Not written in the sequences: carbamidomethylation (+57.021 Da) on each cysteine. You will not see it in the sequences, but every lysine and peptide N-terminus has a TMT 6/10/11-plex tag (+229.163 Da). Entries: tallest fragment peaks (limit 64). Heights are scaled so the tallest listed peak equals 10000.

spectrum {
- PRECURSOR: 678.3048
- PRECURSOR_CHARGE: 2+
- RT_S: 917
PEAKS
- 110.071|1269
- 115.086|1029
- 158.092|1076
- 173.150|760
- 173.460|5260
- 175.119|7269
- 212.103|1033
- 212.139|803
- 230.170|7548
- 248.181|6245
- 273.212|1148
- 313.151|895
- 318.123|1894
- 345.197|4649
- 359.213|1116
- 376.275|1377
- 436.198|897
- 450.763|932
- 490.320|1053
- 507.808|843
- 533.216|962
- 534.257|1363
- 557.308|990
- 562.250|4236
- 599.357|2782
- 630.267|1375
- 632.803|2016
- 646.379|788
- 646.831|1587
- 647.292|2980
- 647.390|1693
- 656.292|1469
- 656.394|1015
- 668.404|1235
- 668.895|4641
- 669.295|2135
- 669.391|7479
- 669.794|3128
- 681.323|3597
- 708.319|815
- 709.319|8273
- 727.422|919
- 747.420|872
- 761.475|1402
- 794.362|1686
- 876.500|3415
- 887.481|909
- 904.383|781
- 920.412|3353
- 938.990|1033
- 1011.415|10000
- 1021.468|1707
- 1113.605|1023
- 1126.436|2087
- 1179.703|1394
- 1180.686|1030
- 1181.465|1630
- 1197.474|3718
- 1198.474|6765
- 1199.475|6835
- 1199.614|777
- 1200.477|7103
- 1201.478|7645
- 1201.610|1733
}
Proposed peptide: N[Deamidated]GCFPNTCR
Est. probability: 99%
Elemental formula: C52[13C]4H87N16[15N]O18S2
Precursor error: -0.8 ppm
Share of listed intensity explained: 41%
Species: Homo sapiens
Observed mass: 1354.595 Da
Order not shown by the fragments: G2-C3, P5-N6
Assignments:
158.092	y1-NH3
175.119	y1
230.170	intact tag
313.151	int. PNT
318.123	y2-NH3
345.197	b1
436.198	y3
533.216	y4-NH3
534.257	a3
562.250	b3
630.267	y5-NH3
647.292	y5
669.295	precursor-H2O 2+
669.794	precursor-NH3 2+
681.323	a4
709.319	b4
794.362	y6
920.412	b6
1011.415	y8
1021.468	b7

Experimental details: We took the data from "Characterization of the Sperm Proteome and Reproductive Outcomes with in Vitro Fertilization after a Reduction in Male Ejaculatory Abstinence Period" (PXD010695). Sample species: Homo sapiens. Experimental condition: material: sperm from semen; clinical group: normal. Proteins were proteolysed with trypsin. Fragmentation was carried out by HCD, with Orbitrap Fusion as the instrument.